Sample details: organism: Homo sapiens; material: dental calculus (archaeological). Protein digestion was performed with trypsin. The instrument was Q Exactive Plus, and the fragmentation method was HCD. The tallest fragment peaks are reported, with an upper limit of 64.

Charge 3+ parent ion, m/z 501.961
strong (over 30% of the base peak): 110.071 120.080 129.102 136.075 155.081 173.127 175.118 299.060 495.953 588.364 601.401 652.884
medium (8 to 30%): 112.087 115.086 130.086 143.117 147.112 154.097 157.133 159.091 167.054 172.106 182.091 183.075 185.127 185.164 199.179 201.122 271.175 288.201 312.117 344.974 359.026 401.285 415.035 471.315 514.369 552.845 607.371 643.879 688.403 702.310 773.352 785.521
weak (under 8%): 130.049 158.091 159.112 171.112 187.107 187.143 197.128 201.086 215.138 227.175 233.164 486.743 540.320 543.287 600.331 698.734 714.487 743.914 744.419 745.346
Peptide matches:
1. QAEAYRAISLLLR (0.99)
Mods: none | Theoretical neutral mass: 1502.8569 Da | Matched intensity: 58% | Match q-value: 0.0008 | Stretches of unproven order: none
Peak annotations: 495.953: parent-H2O+++, 652.884: y11++, 588.364: y10++, 601.401: y5, 175.118: y1, 136.075: Y immonium, 173.127: internal IS-CO, 552.845: y9++, 688.403: y12++, 401.285: y3, 183.075: b2-NH3, 201.122: internal IS, 643.879: y11-H2O++, 157.133: internal AI-CO, 182.091: b2-H2O, 312.117: b3-NH3, 514.369: y4, 773.352: b7-NH3, 199.179: internal LL-CO, 785.521: y7, 288.201: y2, 471.315: y8++, 185.127: internal AI, 271.175: y2-NH3, 172.106: a2, 112.087: R-NH3 immonium, 158.091: y1-NH3, 543.287: b10-H2O++, 714.487: y6, 227.175: internal LL, 486.743: b9-H2O++, 201.086: internal AE